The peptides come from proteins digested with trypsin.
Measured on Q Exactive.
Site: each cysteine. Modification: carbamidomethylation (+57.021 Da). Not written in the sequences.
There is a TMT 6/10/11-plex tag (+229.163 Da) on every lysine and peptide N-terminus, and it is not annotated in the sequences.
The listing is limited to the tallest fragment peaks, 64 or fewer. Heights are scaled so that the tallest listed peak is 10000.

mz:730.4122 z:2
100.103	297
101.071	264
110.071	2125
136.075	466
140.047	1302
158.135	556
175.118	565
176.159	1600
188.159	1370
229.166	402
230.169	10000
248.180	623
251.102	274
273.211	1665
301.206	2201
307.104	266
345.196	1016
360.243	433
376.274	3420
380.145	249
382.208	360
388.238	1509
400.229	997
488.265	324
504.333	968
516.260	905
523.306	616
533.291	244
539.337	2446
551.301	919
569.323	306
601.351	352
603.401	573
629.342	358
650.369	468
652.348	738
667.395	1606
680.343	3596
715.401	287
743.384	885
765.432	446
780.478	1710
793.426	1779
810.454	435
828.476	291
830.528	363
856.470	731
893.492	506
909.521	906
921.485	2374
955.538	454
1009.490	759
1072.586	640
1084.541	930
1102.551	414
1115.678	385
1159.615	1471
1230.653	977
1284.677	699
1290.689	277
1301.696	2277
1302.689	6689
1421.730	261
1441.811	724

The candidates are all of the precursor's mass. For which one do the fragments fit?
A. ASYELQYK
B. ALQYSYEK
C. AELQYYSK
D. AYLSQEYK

A.

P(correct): 99%
Identified fragments: 376.274 = y1, 539.337 = y2, 667.395 = y3, 780.478 = y4, 909.521 = y5, 1072.586 = y6, 1159.615 = y7, 301.206 = b1, 388.238 = b2, 551.301 = b3, 680.343 = b4, 793.426 = b5, 921.485 = b6, 1084.541 = b7, 650.369 = y3-NH3, 533.291 = b3-H2O, 273.211 = a1, 360.243 = a2, 523.306 = a3, 652.348 = a4, 765.432 = a5, 893.492 = a6, 380.145 = internal SYE, 101.071 = immonium Q, 136.075 = immonium Y, 230.169 = tag ion